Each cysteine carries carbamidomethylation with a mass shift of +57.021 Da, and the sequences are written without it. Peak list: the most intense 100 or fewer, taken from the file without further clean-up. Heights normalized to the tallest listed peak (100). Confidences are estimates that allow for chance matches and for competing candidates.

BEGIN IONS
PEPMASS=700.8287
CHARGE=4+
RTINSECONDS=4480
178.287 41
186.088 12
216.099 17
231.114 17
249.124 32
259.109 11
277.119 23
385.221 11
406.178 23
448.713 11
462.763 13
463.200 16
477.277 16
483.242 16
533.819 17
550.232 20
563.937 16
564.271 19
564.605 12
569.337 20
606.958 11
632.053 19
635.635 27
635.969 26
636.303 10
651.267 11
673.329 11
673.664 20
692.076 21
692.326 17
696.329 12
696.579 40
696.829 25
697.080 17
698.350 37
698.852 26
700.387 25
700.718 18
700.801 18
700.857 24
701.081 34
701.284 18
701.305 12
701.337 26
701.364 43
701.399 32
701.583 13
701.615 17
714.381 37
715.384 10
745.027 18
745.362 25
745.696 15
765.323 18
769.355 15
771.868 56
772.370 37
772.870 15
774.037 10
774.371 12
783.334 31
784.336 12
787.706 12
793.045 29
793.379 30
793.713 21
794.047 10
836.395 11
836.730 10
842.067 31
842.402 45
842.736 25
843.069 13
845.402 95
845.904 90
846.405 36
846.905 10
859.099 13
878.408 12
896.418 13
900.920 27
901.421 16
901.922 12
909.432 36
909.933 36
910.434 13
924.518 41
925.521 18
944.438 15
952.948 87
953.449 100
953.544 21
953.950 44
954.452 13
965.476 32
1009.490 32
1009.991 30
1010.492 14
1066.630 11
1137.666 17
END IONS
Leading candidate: EFFGSSQLSQFM(+15.99)DQNNPLSEITHK - 0.99
Modifications: oxidation on M12
Elemental formula: C122H182N32O42S
Calculated monoisotopic mass: 2799.2810 Da
Precursor error: +1.7 ppm
Matched intensity: 73%
Cleavages seen: 13 of 23
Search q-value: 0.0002
Protein match: DNA-directed RNA polymerase subunit beta (rpoB, P0A8V4)
Organism: Escherichia coli
Observed mass: 2799.286 Da
Order not fixed by the main ion series: E1-F2, S6-Q7, D13-N16, P17-L18, S19-I21, T22-K24
Peak annotations:
- int. SQ, 216.099
- a2, 249.124
- b2-H2O, 259.109
- b2, 277.119
- y3, 385.221
- b3-H2O, 406.178
- y8++, 462.763
- b4-H2O, 463.200
- b5-H2O, 550.232
- y14+++, 563.937
- y14+++ M+1, 564.271
- y14+++ M+2, 564.605
- y16+++, 635.635
- y16+++ M+1, 635.969
- y16+++ M+2, 636.303
- y17+++, 673.329
- y17+++ M+1, 673.664
- precursor-H2O++++, 696.329
- precursor-NH3++++, 696.579
- precursor-NH3++++ M+1, 696.829
- precursor-NH3++++ M+2, 697.080
- y12++, 698.350
- y12++ M+1, 698.852
- y6, 714.381
- y6 M+1, 715.384
- y19+++, 745.027
- y19+++ M+1, 745.362
- y19+++ M+2, 745.696
- b7-H2O, 765.323
- y13++, 771.868
- y13++ M+1, 772.370
- y13++ M+2, 772.870
- y20+++, 774.037
- y20+++ M+1, 774.371
- b7, 783.334
- b7 M+1, 784.336
- y21+++, 793.045
- y21+++ M+1, 793.379
- y21+++ M+2, 793.713
- y21+++ M+3, 794.047
- y14-H2O++, 836.395
- y22+++, 842.067
- y22+++ M+1, 842.402
- y22+++ M+2, 842.736
- y22+++ M+3, 843.069
- y14++, 845.402
- y14++ M+1, 845.904
- y14++ M+2, 846.405
- y14++ M+3, 846.905
- b8-H2O, 878.408
- b8, 896.418
- y15-NH3++, 900.920
- y15-NH3++ M+1, 901.421
- y15-NH3++ M+2, 901.922
- y15++, 909.432
- y15++ M+1, 909.933
- y15++ M+2, 910.434
- y8, 924.518
- y8 M+1, 925.521
- y16-NH3++, 944.438
- y16++, 952.948
- y16++ M+1, 953.449
- y16++ M+2, 953.950
- y16++ M+3, 954.452
- y17++, 1009.490
- y17++ M+1, 1009.991
- y17++ M+2, 1010.492

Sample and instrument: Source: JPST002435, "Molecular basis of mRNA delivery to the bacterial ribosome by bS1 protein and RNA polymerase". Organism: Escherichia coli. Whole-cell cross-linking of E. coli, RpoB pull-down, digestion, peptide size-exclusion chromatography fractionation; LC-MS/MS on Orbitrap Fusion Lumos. Recorded for this sample: fraction: peptide SEC fraction 8. Proteins were digested with trypsin. Setup: Orbitrap Fusion Lumos, HCD.